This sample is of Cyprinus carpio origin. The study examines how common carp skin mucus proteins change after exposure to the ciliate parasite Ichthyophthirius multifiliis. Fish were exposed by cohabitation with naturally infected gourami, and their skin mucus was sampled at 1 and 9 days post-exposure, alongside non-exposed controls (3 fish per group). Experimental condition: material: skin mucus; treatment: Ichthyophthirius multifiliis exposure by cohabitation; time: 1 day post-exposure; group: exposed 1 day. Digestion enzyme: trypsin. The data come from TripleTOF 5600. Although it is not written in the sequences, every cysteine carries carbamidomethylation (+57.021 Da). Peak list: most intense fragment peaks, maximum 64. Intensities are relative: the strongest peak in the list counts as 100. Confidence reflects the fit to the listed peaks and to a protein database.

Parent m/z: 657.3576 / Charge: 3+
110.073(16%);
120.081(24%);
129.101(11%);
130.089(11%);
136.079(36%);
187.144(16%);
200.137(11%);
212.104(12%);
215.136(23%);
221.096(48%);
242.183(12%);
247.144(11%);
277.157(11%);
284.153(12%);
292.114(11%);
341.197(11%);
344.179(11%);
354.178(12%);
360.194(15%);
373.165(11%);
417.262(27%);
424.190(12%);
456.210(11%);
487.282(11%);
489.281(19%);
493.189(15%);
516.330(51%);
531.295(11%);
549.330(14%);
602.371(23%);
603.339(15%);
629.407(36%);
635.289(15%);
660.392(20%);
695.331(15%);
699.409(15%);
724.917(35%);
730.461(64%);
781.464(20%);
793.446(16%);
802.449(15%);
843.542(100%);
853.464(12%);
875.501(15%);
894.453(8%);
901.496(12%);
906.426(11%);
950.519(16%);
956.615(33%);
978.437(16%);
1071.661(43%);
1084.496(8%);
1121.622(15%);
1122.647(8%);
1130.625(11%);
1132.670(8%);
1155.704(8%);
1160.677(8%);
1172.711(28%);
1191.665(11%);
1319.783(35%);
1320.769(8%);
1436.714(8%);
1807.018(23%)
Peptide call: YGSTLEFTDILTLVNRK 99%
Modified residues: none | Chemical formula: C89H144N22O28 | Theoretical neutral mass: 1969.0520 Da | Precursor error: -0.5 ppm | Backbone bonds with an ion: 12 of 16
Peak annotations: imm(F) = 120.081, y1-NH3 = 130.089, imm(Y) = 136.079, b2 = 221.096, y3 = 417.262, y4 = 516.330, y5 = 629.407, y11^2 = 660.392, y12^2 = 724.917, y6 = 730.461, y13^2 = 781.464, y7 = 843.542, y15^2 = 875.501, y9 = 1071.661, y10 = 1172.711, y11 = 1319.783, y16 = 1807.018